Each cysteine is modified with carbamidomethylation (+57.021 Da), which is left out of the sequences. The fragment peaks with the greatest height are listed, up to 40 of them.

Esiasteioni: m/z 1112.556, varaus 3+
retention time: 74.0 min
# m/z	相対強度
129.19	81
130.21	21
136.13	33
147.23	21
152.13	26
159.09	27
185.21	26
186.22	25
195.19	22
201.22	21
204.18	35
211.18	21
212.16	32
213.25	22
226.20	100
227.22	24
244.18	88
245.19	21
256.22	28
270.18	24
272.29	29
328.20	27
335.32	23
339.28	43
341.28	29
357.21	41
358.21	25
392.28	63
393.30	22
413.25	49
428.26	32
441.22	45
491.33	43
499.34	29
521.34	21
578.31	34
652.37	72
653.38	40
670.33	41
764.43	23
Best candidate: [Gln->pyro-Glu]-QTDLQTYLTANTPKPLLEGQVNYWGNYPK (very likely)
Monoisotopic mass: 3334.6510 Da; Intensity explained: 42%; Organism: Escherichia coli; Observed mass: 3334.646 Da
Marked peaks: 129.19 is y1-H2O; 136.13 is imm. Y; 147.23 is y1; 159.09 is imm. W; 185.21 is a2; 204.18 is y3^2+; 226.20 is y2-H2O; 244.18 is y2; 328.20 is b3; 441.22 is b4; 521.34 is y4; 578.31 is y5; 670.33 is b6; 764.43 is y6

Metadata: The material is from Escherichia coli. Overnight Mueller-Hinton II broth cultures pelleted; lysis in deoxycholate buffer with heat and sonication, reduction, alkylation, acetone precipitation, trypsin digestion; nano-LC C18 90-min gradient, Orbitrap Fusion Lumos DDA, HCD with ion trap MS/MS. Recorded for this sample: material: cell pellet; medium: Mueller-Hinton II broth; time: overnight culture. The proteins underwent trypsin digestion. Instrument: Orbitrap Fusion Lumos (fragmentation by HCD). The fragment scans are low resolution (about ±0.5 m/z).